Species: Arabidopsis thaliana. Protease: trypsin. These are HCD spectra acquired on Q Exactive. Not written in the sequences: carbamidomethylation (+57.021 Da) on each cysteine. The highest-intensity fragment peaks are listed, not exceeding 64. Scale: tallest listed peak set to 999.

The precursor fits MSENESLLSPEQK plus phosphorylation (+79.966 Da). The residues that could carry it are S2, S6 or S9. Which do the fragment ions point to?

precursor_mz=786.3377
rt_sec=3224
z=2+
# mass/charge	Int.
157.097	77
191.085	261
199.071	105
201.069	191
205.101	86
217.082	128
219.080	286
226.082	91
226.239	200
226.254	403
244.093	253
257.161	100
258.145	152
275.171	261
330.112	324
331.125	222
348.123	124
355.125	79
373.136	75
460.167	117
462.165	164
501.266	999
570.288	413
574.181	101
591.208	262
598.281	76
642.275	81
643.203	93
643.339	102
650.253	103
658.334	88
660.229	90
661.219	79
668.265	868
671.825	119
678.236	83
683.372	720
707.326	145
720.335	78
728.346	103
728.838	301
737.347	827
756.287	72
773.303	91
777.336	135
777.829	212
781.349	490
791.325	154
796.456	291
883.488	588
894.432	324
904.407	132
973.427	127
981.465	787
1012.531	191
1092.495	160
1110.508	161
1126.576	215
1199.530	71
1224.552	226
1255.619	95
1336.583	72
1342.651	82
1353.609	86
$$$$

It is S9, and not S6, that fits y5 at 668.265, y6 at 781.349 and y7 at 894.432. The site that agrees with y5 at 668.265, y6 at 781.349 and y8 at 981.465 is S9 and not S2. The position is S9, as in MSENESLLS(ph)PEQK.

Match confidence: confident
Identified fragments:
a2: 191.085
int(SE-H2O): 199.071
b2-H2O: 201.069
int(SE): 217.082
b2: 219.080
int(EN-H2O): 226.082
int(EN): 244.093
y2-H2O: 257.161
y2-NH3: 258.145
y2: 275.171
b3-H2O: 330.112
int(SEN): 331.125
b3: 348.123
int(ENE-H2O): 355.125
int(ENE): 373.136
int(SENE): 460.167
b4: 462.165
y4: 501.266
y5-H3PO4: 570.288
b5-NH3: 574.181
b5: 591.208
y5-H2O: 650.253
b6-H2O: 660.229
b6-NH3: 661.219
y5: 668.265
y12-H3PO4++: 671.825
b6: 678.236
y6-H3PO4: 683.372
prec-H3PO4++: 737.347
prec-H2O++: 777.336
prec-NH3++: 777.829
y6: 781.349
b7: 791.325
y7-H3PO4: 796.456
y8-H3PO4: 883.488
y7: 894.432
b8: 904.407
b9-H3PO4: 973.427
y8: 981.465
y9-H3PO4: 1012.531
y9-H2O: 1092.495
y9: 1110.508
y10-H3PO4: 1126.576
b11-H3PO4: 1199.530
y10: 1224.552
y11-H3PO4: 1255.619
y12-H3PO4: 1342.651